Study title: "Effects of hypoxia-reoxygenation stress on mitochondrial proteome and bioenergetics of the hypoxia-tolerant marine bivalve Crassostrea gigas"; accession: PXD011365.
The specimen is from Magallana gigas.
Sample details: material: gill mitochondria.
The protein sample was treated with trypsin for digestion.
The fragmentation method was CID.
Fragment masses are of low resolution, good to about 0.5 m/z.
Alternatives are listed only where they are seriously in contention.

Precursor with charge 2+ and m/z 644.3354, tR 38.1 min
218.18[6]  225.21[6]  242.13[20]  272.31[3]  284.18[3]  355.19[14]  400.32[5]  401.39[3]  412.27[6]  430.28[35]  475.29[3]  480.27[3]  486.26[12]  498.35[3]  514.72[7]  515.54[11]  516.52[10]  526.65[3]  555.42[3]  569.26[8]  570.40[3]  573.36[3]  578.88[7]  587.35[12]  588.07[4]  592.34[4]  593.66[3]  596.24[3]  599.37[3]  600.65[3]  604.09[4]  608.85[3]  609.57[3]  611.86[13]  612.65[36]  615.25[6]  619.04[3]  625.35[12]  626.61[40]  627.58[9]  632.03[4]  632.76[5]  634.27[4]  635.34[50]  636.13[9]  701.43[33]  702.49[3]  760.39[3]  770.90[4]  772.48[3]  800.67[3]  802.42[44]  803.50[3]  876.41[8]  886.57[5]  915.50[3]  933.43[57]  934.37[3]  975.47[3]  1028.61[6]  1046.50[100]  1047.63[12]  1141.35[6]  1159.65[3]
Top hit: IQIMTPEQAEK
Confidence in the match: 0.99
Also possible: n/a
Intensity explained: 54%
Backbone bonds with an ion: 5 of 10
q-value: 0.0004
Order not fixed by the main ion series: I1-Q2, P6-E7, Q8-K11
Peak labels: 1046.50 (y9); 933.43 (y8); 635.34 (prec-18^2); 802.42 (y7); 701.43 (y6); 242.13 (b2); 355.19 (b3); 1047.63 (y9 iso1); 486.26 (b4); 587.35 (b5); 569.26 (b5-18); 225.21 (b2-17); 934.37 (y8 iso1); 915.50 (y8-18); 702.49 (y6 iso1); 475.29 (y4); 803.50 (y7 iso1)